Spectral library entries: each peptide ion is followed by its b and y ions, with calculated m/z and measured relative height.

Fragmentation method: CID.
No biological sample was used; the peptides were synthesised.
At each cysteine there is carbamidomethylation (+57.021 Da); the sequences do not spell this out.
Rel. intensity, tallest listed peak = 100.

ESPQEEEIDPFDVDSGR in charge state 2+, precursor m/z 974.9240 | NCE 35
319.172 5 y3
434.199 10 y4
533.268 7 y5
571.236 2 b5
648.295 9 y6
700.278 4 b6
795.363 3 y7
829.321 7 b7
866.887 100 y15^2
892.416 78 y8
910.403 3 y16^2
942.405 27 b8
1007.443 67 y9
1057.432 21 b9
1120.527 17 y10
1249.570 15 y11
1301.553 4 b11
1378.612 10 y12
1416.580 3 b12
1507.655 4 y13
1515.649 7 b13
1630.676 2 b14

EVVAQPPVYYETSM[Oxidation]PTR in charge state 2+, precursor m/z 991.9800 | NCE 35
328.187 2 b3
373.219 2 y3
399.224 3 b4
500.724 3 y8^2
527.282 12 b5
607.287 2 y5
708.334 3 y6
728.842 34 y12^2
792.872 5 y13^2
820.456 5 b8
828.390 6 y14^2
837.377 3 y7
877.925 5 y15^2
927.459 29 y16^2
983.520 41 b9
1000.440 3 y8
1146.583 1 b10
1163.504 6 y9
1275.626 1 b11
1359.625 5 y11
1456.678 100 y12
1463.705 1 b13
1584.736 4 y13
1610.741 2 b14
1655.773 2 y14

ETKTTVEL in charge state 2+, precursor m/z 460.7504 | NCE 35
132.102 19 y1
261.145 100 y2
330.682 3 b6^2
360.213 10 y3
395.203 52 b7^2
562.308 10 y5
660.356 26 b6
690.403 13 y6
789.399 39 b7

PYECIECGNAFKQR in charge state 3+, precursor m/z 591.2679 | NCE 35
261.123 11 b2
289.674 2 y4^2
303.178 4 y2
325.193 1 y5^2
390.166 7 b3
410.725 3 y7^2
431.272 5 y3
490.740 15 y8^2
550.197 5 b4
555.261 12 y9^2
578.341 8 y4
611.803 11 y10^2
649.378 3 y5
663.281 5 b5
691.819 36 y11^2
756.340 100 y12^2
763.421 3 y6
792.323 6 b6
820.442 5 y7
837.872 55 y13^2
980.473 3 y8
1109.516 1 y9

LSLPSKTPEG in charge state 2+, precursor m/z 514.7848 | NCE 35
201.123 3 b2
302.135 6 y3
313.697 2 b6^2
314.207 5 b3
358.185 33 y7^2
403.182 2 y4
411.260 1 b4
412.747 2 b8^2
414.727 50 y8^2
458.243 2 y9^2
477.269 19 b9^2
498.292 4 b5
531.277 2 y5
618.309 4 y6
626.387 1 b6
715.362 100 y7
727.435 7 b7
828.446 5 y8
915.478 1 y9

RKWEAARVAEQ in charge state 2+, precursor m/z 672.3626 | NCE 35
285.203 2 b2
449.754 8 b7^2
471.283 2 b3
499.288 3 b8^2
534.807 9 b9^2
594.312 4 y10^2
599.328 100 b10^2
600.325 29 b4
602.326 3 y5
742.399 3 b6
744.400 24 y7
873.442 5 y8
1059.522 14 y9
1187.617 13 y10
1197.649 2 b10